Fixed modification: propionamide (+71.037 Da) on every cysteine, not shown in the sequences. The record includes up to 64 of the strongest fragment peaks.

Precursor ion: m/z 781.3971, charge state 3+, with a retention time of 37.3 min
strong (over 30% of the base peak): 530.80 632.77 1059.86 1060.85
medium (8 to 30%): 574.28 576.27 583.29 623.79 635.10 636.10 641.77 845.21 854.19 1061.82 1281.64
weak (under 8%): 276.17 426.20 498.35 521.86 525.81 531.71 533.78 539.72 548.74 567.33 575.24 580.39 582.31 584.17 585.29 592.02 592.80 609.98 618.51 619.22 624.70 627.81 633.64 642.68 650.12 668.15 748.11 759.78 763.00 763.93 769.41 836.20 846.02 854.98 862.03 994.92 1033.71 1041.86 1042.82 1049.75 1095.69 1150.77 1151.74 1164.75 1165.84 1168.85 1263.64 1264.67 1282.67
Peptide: VVHCSDLGLTSVPTNIPFDTR
Assignment confidence: high, 90%
Runners-up: none found
Chemical formula: C102H164N28O33S
Mass error: -1.8 ppm
Bond coverage: 5 of 20
Source protein: Asporin (ASPN, Q9BXN1)
Organism: Homo sapiens
Observed mass: 2341.169 Da
Stretches of unproven order: V1-T10, P13-I16, P17-D19, T20-R21
What each peak is: 276.17 -> y2; 635.10 -> y5; 530.80 -> y9^2; 580.39 -> y10^2; 623.79 -> y11^2; 641.77 -> b12^2; 583.29 -> b11-18^2; 632.77 -> b12-18^2; 854.19 -> b16^2 or a8; 636.10 -> y5 isotope

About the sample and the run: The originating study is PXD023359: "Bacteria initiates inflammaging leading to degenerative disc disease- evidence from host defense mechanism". The sample was obtained from Homo sapiens. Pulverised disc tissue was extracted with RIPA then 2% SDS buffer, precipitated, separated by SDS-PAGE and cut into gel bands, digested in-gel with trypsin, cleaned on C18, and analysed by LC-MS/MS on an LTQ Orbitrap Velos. Sample conditions: clinical group: normal disc. Peptides were produced with trypsin as the protease. The instrument in this experiment was LTQ Orbitrap Velos; ions were fragmented by CID. The fragment scans are low resolution (about ±0.5 m/z).